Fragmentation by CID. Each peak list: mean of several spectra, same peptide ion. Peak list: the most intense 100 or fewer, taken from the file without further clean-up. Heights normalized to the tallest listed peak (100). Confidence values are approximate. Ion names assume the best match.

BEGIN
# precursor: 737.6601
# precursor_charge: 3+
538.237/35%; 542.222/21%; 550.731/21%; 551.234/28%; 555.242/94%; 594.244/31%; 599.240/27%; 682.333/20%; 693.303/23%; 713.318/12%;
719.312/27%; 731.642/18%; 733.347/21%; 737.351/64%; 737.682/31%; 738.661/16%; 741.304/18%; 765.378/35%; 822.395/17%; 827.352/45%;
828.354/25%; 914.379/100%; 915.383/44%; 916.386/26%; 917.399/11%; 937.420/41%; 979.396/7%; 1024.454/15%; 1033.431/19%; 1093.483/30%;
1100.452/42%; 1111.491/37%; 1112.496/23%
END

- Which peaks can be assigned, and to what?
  [(599.240, "y4"), (827.352, "y6"), (914.379, "y7"), (1100.452, "y8"), (550.731, "y8++"), (594.244, "y9++"), (555.242, "b5"), (765.378, "b7"), (822.395, "b8"), (937.420, "b9"), (1024.454, "b10"), (1111.491, "b11"), (542.222, "y8-NH3++"), (1093.483, "b11-H2O"), (741.304, "b14-H2O++"), (731.642, "p-H2O+++"), (551.234, "y8++ M+1"), (828.354, "y6 M+1"), (915.383, "y7 M+1"), (916.386, "y7 M+2"), (917.399, "y7 M+3"), (1112.496, "b11 M+1")]

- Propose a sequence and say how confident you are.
  RDPDAPLGDSSWSDLEYC[+57.0215]K
Assignment confidence: 99%
Next best: none

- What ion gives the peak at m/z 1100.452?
  Ion: y8. m/z: 1100.452. Corresponds to the last 8 residues (WSDLEYCK), charge 1+.

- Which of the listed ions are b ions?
  b5, b7, b8, b9, b10 and b11.

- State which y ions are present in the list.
  y4, y6, y7, y8 and y9.

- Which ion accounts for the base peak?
  m/z 914.379 represents y7, namely the last 7 residues (SDLEYCK), charge 1+.